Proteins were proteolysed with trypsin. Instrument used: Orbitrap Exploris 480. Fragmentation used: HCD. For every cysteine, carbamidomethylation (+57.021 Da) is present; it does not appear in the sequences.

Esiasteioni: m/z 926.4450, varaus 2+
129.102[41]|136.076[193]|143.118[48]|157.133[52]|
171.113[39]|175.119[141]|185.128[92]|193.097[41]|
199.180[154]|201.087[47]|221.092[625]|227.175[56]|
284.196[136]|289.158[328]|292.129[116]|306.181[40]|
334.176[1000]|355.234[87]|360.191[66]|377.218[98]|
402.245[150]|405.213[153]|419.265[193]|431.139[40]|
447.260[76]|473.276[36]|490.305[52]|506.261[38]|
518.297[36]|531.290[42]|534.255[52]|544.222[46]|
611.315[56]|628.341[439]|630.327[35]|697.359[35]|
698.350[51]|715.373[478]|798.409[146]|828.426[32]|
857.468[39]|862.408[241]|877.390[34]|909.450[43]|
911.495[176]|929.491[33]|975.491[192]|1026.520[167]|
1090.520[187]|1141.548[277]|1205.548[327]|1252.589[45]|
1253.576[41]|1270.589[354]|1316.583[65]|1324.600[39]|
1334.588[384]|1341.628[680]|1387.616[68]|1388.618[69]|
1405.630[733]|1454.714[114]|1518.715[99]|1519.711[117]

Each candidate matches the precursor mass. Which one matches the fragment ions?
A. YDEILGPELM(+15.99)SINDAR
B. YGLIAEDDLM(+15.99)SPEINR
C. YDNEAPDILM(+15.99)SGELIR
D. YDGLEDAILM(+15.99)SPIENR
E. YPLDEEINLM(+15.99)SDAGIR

It's B: YGLIAEDDLM(+15.99)SPEINR. The b and y ions that match come to 1 for A, 18 for B, 2 for C, 8 for D and 2 for E.

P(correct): 99%
Peak identities:
175.119,y_1 +R
289.158,y_2 +N
402.245,y_3 +I
531.290,y_4 +E
628.341,y_5 +P
715.373,y_6 +S
862.408,y_7 +M(+15.99)
975.491,y_8 +L
1090.520,y_9 +D
1205.548,y_10 +D
1334.588,y_11 +E
1405.630,y_12 +A
1518.715,y_13 +I
221.092,b_2 +YG
334.176,b_3 +L
447.260,b_4 +I
518.297,b_5 +A
877.390,b_8 +EDD
611.315,y_5-NH3
697.359,y_6-H2O
698.350,y_6-NH3
798.409,y_7-CH4SO
911.495,y_8-CH4SO
1026.520,y_9-CH4SO
1141.548,y_10-CH4SO
1270.589,y_11-CH4SO
1316.583,y_11-H2O
1341.628,y_12-CH4SO
1387.616,y_12-H2O
1454.714,y_13-CH4SO
193.097,a_2
306.181,a_3
419.265,a_4
490.305,a_5
143.118,int GL-CO
157.133,int IA-CO
171.113,int GL
185.128,int IA
199.180,int LI-CO
201.087,int AE
227.175,int LI
284.196,int GLI
355.234,int GLIA
431.139,int AEDD
136.076,imm(Y)
1388.618,y_12-H2O isotope
1519.711,y_13 isotope